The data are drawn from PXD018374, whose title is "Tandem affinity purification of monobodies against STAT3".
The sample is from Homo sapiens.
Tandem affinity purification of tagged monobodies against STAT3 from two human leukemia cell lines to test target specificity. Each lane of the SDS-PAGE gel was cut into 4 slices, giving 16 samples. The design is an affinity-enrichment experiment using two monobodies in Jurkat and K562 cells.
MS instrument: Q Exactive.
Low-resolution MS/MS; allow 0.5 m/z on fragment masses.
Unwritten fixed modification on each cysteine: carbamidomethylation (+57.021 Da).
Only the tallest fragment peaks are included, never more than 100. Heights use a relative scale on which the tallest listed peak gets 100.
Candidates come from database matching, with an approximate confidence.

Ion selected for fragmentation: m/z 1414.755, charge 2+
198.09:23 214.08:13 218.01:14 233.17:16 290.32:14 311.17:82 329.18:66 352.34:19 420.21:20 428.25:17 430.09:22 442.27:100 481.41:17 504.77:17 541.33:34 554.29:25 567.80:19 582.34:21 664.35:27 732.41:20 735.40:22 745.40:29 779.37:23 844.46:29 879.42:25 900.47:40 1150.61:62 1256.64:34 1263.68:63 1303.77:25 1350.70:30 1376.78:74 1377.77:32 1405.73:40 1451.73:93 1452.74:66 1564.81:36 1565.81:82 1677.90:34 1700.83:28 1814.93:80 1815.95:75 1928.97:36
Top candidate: none found
Observed mass: 2827.495 Da